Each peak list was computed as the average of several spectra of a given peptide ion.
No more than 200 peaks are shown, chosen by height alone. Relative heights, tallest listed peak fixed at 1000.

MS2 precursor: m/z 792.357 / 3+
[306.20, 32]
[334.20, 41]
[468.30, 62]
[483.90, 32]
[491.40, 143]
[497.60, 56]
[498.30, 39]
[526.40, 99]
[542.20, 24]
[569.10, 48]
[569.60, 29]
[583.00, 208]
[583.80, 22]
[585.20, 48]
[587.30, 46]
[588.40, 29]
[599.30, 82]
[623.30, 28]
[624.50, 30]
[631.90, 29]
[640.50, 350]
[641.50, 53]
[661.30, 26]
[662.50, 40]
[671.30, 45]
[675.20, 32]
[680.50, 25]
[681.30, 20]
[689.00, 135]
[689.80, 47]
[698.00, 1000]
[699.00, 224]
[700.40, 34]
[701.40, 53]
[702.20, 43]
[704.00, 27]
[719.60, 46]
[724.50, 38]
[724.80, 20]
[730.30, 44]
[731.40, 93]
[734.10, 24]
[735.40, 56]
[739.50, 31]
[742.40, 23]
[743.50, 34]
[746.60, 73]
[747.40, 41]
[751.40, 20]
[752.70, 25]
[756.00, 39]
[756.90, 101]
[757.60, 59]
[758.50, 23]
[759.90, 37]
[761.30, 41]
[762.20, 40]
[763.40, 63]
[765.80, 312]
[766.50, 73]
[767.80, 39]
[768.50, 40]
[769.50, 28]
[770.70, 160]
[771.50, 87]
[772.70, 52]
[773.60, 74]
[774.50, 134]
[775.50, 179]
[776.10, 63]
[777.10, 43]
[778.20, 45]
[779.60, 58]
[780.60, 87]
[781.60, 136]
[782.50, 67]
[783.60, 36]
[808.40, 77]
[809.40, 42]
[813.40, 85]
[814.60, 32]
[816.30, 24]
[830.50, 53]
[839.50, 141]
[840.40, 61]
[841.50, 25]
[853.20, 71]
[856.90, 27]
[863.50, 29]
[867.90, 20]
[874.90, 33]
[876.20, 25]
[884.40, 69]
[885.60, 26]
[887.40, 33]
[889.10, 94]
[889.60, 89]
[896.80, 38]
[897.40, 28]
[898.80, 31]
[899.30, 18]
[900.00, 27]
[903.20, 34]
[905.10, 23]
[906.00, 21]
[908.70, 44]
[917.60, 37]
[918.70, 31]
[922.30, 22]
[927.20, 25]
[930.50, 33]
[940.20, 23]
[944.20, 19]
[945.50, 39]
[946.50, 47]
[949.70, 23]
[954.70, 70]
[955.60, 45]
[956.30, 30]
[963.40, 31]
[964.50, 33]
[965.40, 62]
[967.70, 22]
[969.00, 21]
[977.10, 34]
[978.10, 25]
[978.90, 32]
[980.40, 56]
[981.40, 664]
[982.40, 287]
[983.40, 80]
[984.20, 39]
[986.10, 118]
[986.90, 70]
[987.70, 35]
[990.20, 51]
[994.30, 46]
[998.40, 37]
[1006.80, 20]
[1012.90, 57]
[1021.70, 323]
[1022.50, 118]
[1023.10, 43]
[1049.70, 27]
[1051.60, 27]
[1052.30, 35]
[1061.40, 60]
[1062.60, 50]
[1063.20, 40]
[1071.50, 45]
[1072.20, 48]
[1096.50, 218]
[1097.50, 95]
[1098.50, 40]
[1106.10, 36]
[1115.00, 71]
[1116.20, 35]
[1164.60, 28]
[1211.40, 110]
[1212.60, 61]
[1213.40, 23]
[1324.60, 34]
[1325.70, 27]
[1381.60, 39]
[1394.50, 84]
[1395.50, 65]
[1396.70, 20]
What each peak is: 698.00: b11++ | 981.40: y9+ | 640.50: b10++ | 1021.70: y18++ | 982.40: y9+ isotope | 1096.50: y10+ | 583.00: b9++ | 775.50: y14-H2O++ | 491.40: y9++ | 839.50: b14++ | 781.60: b13++ | 689.00: b11-H2O++ | 986.10: y17++ | 1211.40: y11+ | 526.40: b8++ | 1097.50: y10+ isotope | 889.10: b15++ | 813.40: y7+ | 1394.50: b11+ | 599.30: y5+ | 884.40: y8+ | 1395.50: b11+ isotope | 1212.60: y11+ isotope | 994.30: b7+ | 671.30: b5+ | 1381.60: y13+ | 1324.60: y12+ | 814.60: y7+ isotope | 1325.70: y12+ isotope | 885.60: y8+ isotope | 542.20: b4+
Possible identities:
  FWAHEHWGLDDPADVMSFSK | high
Mods: none; Share of listed intensity explained: 44%; Cleavages seen: 13 of 19; Protein: 4-aminobutyrate aminotransferase, mitochondrial (Abat, P50554); Protein's organism: Rattus norvegicus

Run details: The specimen is from Rattus norvegicus. The technique used to fragment the peptides was CID. Fragments were measured at unit resolution, so match them within 0.5 m/z.